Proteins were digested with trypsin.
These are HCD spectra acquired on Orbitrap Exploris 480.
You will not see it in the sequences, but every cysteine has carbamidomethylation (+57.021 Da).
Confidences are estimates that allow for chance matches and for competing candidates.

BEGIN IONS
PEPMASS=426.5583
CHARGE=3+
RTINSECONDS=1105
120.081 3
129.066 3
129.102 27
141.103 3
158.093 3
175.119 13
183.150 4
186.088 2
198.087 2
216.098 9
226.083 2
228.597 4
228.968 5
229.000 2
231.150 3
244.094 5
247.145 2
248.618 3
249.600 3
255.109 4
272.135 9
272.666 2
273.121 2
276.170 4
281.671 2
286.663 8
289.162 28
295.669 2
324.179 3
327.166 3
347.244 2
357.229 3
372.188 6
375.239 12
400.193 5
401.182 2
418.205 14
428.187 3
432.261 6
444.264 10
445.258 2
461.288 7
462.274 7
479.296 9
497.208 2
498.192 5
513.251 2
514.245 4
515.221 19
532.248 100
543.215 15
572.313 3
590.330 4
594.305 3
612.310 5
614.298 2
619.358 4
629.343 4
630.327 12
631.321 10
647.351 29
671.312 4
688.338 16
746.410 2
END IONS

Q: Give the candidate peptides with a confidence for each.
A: KFVSQGVNENR, 0.99

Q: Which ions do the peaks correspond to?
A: y1 (175.119); y2 (289.162); y3 (418.205); y4 (532.248); y5 (631.321); y6 (688.338); b2 (276.170); b3 (375.239); b4 (462.274); b5 (590.330); b5^2+ (295.669); b6 (647.351); b6^2+ (324.179); y1-17 (158.093); y2-17 (272.135); y3-18 (400.193); y3-17 (401.182); y4-17 (515.221); y6-17 (671.312); b3-18 (357.229); b4-18 (444.264); b5-18^2+ (286.663); b6-18 (629.343); b6-17 (630.327); a3 (347.244); a6 (619.358); internal QG (186.088); internal SQ-18 (198.087); internal SQ (216.098); internal NE-18 (226.083); internal NE (244.094); internal FV (247.145); internal SQG-18 (255.109); internal SQG (273.121); internal VSQG (372.188); imm F (120.081)

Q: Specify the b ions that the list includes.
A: b2, b3, b4, b5 and b6.